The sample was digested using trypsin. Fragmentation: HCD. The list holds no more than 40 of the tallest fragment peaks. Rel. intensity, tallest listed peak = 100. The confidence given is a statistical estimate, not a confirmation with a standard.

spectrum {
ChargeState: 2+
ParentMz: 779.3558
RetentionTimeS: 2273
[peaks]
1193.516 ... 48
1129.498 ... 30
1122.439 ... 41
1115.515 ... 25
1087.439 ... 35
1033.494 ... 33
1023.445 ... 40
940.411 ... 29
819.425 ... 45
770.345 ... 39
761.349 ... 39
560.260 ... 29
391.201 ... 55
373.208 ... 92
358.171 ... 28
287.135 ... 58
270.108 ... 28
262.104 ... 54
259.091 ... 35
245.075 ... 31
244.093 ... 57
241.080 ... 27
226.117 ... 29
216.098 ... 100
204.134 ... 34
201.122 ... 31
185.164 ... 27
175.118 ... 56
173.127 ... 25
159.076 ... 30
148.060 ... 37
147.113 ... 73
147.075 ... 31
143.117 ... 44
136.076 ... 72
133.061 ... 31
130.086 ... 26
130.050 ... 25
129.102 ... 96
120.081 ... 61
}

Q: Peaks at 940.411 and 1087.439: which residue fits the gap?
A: Observed 147.028, residue mass 147.035, matched to methionine (M) with oxidation.

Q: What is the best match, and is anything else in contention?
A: TNAALM[+15.9949]M[+15.9949]SGSWTAGK
How sure: high
Runners-up: n/a

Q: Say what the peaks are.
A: 129.102 y1-H2O+ | 130.086 y1-NH3+ | 147.113 y1+ | 204.134 y2+ | 216.098 b2+ | 270.108 b3-NH3+ | 287.135 b3+ | 358.171 b4+ | 770.345 prec-H2O++ | 940.411 y9+ | 1087.439 y10+

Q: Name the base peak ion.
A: It is b2+ at m/z 216.098: the first 2 residues (TN), charge 1+.

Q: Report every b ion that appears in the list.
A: b2, b3 and b4.

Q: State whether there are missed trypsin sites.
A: The peptide contains none.

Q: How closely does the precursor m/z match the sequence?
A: Taking 779.3554 as the calculated m/z, the error equals +0.5 ppm.